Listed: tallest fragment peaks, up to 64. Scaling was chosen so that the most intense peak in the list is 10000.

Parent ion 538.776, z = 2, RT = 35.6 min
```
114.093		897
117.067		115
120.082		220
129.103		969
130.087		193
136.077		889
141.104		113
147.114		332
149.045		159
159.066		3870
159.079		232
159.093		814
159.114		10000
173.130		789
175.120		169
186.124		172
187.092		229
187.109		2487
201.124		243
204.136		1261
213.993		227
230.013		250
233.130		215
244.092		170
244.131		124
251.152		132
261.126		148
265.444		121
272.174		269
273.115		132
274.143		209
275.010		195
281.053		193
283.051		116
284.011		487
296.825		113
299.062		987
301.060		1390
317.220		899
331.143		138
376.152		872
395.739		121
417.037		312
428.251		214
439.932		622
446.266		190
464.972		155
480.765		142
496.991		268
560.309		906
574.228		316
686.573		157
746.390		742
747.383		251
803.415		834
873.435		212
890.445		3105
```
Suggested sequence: SVSGWNELGK (near certain)
Formula: C47H73N13O16
Cleavages seen: 8 of 9
Protein match: Trinucleotide repeat-containing gene 6A protein (TNRC6A, Q8NDV7)
Precursor neutral mass: 1075.537 Da
Ion assignments: y1-H2O 129.103; y1-NH3 130.087; y1 147.114; imm W 159.093; a2 159.114; y2-H2O 186.124; b2 187.109; y2 204.136; VSG internal 244.131; b3 274.143; y3 317.220; SGW internal 331.143; y4-H2O 428.251; y4 446.266; y5 560.309; y6 746.390; y7 803.415; y8 890.445

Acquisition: The sample under study is from Homo sapiens. Digestion: trypsin. Method used for fragmentation: HCD.